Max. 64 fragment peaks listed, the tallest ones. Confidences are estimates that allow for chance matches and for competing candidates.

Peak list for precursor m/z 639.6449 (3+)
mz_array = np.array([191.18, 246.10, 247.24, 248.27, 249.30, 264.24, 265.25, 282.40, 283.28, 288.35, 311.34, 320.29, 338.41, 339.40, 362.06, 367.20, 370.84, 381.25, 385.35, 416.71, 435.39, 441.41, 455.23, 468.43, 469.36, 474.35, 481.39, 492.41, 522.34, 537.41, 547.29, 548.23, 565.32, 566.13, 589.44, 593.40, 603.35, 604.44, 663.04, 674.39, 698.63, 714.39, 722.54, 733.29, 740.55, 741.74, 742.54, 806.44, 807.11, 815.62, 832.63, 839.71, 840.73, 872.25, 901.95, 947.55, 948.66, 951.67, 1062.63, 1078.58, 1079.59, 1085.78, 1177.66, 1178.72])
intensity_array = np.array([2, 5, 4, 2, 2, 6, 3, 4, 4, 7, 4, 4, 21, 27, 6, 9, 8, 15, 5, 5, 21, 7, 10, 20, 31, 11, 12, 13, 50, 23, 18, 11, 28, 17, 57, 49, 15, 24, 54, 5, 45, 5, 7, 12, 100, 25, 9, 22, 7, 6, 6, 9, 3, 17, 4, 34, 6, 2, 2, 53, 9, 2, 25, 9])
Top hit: FGVE[Carbamidomethyl]QDVDMVFASFIR
Match probability: 0.40
Other candidates: [Carbamidomethyl]-FGVEQDVDMVFASFIR, 0.20; FGVEQD[Carbamidomethyl]VDMVFASFIR, 0.10
Localization is not certain.
Observed mass: 1915.913 Da
Peak assignments, taking the likeliest candidate:
- y2, 288.35
- y3, 435.39
- y4, 522.34
- y5, 593.40
- y6, 740.55
- y6++, 370.84
- y7, 839.71
- y9, 1085.78
- y12++, 714.39
- b7, 832.63
- b8, 947.55
- b8++, 474.35
- b9, 1078.58
- b10, 1177.66
- b10++, 589.44
- b11++, 663.04
- b12++, 698.63
- b15++, 872.25
- y6-H2O, 722.54
- b14-H2O++, 806.44
- b6 or b13-H2O++, 733.29
- y6 isotope, 741.74
- y7 isotope, 840.73
- b8 isotope, 948.66
- b9 isotope, 1079.59
- b10 isotope, 1178.72

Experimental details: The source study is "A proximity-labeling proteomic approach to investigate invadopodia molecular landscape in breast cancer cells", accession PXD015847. The sample was prepared from Homo sapiens. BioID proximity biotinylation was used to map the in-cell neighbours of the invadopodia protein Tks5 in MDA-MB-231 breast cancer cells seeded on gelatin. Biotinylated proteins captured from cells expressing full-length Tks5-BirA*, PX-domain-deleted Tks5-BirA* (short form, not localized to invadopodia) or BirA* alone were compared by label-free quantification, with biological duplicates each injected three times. Conditions of this sample: strain: MDA-MB-231; material: cells; extract: avidin pulldown of biotinylated proteins. Peptides were generated by digestion with trypsin. Measurements were performed with LTQ Orbitrap Velos as the instrument. Fragments were measured at unit resolution, so match them within 0.5 m/z.